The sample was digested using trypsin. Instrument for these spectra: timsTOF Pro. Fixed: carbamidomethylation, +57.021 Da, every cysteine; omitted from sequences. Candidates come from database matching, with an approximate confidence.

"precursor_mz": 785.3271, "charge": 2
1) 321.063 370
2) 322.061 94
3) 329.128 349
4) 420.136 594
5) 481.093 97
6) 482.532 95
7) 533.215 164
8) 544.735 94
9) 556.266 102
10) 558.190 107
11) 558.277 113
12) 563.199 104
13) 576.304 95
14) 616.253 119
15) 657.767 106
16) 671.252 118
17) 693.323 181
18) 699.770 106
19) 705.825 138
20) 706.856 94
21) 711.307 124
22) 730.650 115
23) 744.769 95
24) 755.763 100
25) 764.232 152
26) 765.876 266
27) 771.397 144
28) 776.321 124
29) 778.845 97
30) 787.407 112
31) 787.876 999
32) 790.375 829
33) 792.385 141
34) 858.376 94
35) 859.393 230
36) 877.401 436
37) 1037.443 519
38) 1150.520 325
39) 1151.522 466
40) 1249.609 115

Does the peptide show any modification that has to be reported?
No modifications to list.

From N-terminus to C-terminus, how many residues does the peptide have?
13 residues in total.

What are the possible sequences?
{"CCVICSPGSYNPR": "99%"}

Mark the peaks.
693.323 y6, 790.375 y7, 877.401 y8, 1037.443 y9, 1150.520 y10, 1249.609 y11, 321.063 b2, 420.136 b3, 533.215 b4, 859.393 y8-H2O, 776.321 precursor-H2O(2+)

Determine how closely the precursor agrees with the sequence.
Calculated m/z: 785.3340; error: -8.8 ppm.

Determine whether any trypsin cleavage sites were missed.
There are none.

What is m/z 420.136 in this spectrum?
The peak at m/z 420.136 is the ion b3, which here means the first 3 residues (CCV), charge 1+.

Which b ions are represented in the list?
b2, b3 and b4.